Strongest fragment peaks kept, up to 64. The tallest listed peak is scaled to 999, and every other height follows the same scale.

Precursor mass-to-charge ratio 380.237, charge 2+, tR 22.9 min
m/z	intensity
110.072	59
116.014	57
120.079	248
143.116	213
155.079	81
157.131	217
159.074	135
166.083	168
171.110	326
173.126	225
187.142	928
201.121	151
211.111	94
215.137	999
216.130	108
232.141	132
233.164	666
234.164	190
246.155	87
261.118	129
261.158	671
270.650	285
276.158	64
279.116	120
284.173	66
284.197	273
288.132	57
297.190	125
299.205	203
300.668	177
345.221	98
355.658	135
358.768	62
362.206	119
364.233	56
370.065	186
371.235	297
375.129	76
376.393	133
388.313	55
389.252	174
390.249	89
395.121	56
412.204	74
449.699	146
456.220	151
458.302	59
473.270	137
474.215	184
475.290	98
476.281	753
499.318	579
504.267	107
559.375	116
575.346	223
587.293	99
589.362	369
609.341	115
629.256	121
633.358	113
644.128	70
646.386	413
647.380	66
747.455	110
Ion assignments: 389.252 [y3]; 476.281 [y4]; 589.362 [y5]; 646.386 [y6]; 171.110 [b2]; 284.197 [b3]; 371.235 [b4]; 143.116 [a2]
Candidates, best first:
  LGISLTR 0.50
  LGLSKNK 0.10
  something else 0.40
Another sequence also explains some of the peaks.
Precursor neutral mass: 758.459 Da

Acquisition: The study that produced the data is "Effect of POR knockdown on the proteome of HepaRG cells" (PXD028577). The origin of the sample is Homo sapiens. Proteomic effects of CRISPR/Cas9-mediated POR knockdown in the human hepatic cell line HepaRG were studied. Two independent POR knockdown lines were compared with a vector control line using label-free LC-MS/MS, with three biological replicates each. Recorded for this sample: strain: HepaRG; material: differentiated HepaRG cells; genotype: vector control. Cleaved with trypsin. MS/MS acquired on 6550 iFunnel Q-TOF LC/MS.